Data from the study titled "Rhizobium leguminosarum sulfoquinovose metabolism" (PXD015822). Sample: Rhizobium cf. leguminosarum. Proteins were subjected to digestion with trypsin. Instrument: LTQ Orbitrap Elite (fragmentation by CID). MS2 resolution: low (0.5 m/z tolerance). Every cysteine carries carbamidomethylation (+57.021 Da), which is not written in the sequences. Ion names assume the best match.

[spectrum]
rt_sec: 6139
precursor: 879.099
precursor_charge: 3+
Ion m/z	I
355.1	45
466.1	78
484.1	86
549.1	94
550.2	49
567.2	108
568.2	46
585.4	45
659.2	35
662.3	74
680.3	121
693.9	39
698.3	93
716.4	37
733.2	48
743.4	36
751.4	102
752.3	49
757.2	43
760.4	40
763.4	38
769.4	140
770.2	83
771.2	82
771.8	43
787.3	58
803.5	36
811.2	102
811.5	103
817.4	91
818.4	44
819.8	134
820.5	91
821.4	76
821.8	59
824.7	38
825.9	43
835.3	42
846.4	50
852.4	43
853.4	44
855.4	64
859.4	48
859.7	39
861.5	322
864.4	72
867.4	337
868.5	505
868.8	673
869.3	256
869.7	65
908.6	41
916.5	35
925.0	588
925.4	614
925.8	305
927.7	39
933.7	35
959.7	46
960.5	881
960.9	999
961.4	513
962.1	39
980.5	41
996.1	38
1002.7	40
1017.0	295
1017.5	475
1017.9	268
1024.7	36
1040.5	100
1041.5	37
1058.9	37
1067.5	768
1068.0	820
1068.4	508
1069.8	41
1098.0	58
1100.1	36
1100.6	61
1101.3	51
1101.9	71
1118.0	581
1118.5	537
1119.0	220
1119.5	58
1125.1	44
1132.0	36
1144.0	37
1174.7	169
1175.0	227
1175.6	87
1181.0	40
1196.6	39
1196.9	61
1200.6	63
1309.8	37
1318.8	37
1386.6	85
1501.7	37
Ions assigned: y7 763.4, y8 820.5, y10 1040.5, y11 1200.6, y12 1386.6, y12^2+ 693.9, y13 1501.7, y13^2+ 751.4, y14^2+ 819.8, y15^2+ 868.8, y16^2+ 925.4, y17^2+ 960.9, y18^2+ 1017.5, y19^2+ 1068.0, y20^2+ 1118.0, y21^2+ 1175.0, y22^3+ 817.4, b7 716.4, b8 787.3, b16^2+ 908.6, b5-H2O 484.1, b6-H2O 585.4, b7-H2O 698.3, b8-H2O 769.4, b8-H2O isotope 770.2, y10 isotope 1041.5
Candidate: EGTLTTIALPHDWCGYGEVIAGFK
Confidence: 99%
Next best: n/a
Mods: only the fixed ones | Elemental formula: C120H179N29O36S | Theoretical neutral mass: 2634.2788 Da | Intensity explained: 38% | Bond coverage: 15 of 23 | Order not shown by the fragments: E1-G2, G15-Y16, E18-K24